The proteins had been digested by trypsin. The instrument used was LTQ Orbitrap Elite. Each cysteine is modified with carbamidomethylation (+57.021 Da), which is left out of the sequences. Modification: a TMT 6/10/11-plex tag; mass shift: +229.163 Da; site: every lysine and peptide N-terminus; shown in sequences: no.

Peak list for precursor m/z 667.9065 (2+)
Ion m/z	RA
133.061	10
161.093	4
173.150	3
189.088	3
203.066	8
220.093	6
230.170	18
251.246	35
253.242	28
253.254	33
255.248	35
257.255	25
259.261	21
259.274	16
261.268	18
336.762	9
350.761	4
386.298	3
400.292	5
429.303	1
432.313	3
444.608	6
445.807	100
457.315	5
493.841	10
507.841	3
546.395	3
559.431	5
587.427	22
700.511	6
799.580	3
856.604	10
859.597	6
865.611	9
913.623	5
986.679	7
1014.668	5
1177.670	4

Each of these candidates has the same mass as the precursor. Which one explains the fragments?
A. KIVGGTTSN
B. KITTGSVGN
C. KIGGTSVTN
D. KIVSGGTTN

A. b and y ions matched: 10 for A, 3 for B, 3 for C and 4 for D.

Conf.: confident, 99%
Peak annotations:
b1: 587.427
cleaved tag: 230.170
b4: 856.604
y1: 133.061
y2-NH3: 203.066
a6: 986.679
y2: 220.093
b2: 700.511
b5(2+): 457.315
b6: 1014.668
b5: 913.623
a1: 559.431
b6(2+): 507.841
b3: 799.580